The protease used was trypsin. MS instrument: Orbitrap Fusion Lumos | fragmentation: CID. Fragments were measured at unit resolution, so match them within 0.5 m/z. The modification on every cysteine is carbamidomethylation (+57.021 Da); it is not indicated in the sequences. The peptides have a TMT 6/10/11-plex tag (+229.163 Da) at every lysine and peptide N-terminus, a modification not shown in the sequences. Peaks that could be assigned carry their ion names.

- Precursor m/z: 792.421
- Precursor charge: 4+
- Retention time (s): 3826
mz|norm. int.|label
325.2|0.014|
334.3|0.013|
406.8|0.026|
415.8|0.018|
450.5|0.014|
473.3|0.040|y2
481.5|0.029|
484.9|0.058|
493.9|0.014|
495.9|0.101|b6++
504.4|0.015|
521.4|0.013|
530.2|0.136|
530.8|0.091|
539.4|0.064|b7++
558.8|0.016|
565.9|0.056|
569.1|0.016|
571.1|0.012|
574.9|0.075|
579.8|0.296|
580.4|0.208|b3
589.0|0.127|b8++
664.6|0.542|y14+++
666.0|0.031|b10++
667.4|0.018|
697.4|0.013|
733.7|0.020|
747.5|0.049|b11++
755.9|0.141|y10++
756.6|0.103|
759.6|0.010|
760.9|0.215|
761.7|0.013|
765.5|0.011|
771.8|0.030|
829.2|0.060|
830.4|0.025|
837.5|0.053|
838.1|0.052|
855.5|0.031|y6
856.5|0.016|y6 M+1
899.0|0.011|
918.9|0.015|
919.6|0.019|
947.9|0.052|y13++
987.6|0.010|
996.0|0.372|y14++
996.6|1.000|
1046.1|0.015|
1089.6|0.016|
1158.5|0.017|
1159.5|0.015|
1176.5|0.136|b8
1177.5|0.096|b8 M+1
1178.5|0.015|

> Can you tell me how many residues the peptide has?
The peptide is 22 residues long.

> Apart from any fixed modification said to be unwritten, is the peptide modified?
No modification to report.

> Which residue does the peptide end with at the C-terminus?
K, lysine.

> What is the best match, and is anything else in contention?
VNHSYCSVPGYYPSNKPGVEPK - near certain